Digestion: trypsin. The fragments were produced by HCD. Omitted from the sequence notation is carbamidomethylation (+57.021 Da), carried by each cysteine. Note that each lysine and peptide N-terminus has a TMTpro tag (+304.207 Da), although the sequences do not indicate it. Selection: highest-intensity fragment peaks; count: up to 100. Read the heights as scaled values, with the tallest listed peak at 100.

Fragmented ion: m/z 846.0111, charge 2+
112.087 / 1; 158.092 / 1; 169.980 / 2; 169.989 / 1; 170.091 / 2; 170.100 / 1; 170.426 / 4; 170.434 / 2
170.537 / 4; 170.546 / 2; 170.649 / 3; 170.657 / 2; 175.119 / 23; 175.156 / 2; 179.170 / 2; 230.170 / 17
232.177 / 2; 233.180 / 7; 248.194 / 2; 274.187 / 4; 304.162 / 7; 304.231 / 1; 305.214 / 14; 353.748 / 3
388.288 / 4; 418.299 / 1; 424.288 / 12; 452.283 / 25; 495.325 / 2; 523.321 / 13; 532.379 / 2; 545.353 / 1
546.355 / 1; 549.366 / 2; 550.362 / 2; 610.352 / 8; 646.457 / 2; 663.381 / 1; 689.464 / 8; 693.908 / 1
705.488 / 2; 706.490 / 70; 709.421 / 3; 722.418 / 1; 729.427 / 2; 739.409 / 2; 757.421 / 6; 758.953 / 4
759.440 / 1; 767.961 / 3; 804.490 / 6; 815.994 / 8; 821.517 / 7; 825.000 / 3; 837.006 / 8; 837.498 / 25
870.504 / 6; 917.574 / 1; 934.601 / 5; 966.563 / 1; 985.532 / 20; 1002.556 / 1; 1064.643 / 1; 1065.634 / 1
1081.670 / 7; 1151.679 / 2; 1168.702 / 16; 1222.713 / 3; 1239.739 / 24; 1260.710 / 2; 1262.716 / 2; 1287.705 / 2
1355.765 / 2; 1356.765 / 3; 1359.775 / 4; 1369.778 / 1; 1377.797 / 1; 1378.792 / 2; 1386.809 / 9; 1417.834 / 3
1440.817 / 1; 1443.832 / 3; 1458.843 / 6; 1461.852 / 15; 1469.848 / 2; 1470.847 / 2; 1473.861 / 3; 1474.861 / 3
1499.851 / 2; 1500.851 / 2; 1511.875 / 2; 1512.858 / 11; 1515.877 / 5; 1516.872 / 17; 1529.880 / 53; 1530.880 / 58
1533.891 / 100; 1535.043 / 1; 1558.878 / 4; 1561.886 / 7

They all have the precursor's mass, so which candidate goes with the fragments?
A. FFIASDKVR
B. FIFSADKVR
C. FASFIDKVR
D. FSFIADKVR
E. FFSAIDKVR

Answer: C
Matching b and y ions: 12 for A, 12 for B, 17 for C, 12 for D and 14 for E.

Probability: 0.99
Peak identities: imm(R-NH3) 112.087 | y1-NH3 158.092 | y1 175.119 | y2 274.187 | intact tag 305.214 | a1 424.288 | b1 452.283 | a2 495.325 | b2 523.321 | KV internal 532.379 | b3 610.352 | y3-NH3 689.464 | y3 706.490 | b7^2+ 709.421 | a4 729.427 | b4-H2O 739.409 | b4 757.421 | b8^2+ 758.953 | y4-NH3 804.490 | y4 821.517 | parent-H2O^2+ 837.006 | parent-NH3^2+ 837.498 | b5 870.504 | y5-NH3 917.574 | y5 934.601 | b6 985.532 | y6-NH3 1064.643 | y6 1081.670 | y7-NH3 1151.679 | y7 1168.702 | y8-NH3 1222.713 | y8 1239.739 | b7 1417.834